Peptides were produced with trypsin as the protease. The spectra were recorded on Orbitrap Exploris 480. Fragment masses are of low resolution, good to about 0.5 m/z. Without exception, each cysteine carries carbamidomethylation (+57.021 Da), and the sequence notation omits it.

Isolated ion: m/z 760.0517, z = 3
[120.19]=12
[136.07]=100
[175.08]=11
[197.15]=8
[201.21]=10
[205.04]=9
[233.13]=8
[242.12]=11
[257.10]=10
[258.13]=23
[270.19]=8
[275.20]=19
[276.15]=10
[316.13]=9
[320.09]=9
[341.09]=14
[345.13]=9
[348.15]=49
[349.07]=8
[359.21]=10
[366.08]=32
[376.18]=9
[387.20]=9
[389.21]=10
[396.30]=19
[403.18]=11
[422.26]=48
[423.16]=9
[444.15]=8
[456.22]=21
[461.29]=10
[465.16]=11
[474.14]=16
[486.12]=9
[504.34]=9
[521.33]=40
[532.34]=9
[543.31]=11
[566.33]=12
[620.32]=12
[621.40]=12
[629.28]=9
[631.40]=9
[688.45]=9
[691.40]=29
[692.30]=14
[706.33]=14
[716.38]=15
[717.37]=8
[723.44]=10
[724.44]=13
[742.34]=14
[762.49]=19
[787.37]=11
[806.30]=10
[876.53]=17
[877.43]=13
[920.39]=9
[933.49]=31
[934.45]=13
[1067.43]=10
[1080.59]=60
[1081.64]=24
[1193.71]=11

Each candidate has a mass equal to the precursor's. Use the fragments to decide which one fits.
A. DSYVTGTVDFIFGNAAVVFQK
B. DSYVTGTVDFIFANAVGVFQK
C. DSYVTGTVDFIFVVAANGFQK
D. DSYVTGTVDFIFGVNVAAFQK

Chosen: A (DSYVTGTVDFIFGNAAVVFQK).

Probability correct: 0.99
Identified fragments:
Imm-F	120.19
Imm-Y	136.07
a2	175.08
y2-NH3	258.13
y2	275.20
b3-H2O	348.15
b3	366.08
y3	422.26
y3 isotope	423.16
b4	465.16
y4-NH3	504.34
y4	521.33
b10²⁺	543.31
b5	566.33
y5	620.32
y6	691.40
y6 isotope	692.30
b7-H2O	706.33
b7	724.44
y7	762.49
y8	876.53
y8 isotope	877.43
b9-H2O	920.39
y9	933.49
y9 isotope	934.45
y10	1080.59
y10 isotope	1081.64
y11	1193.71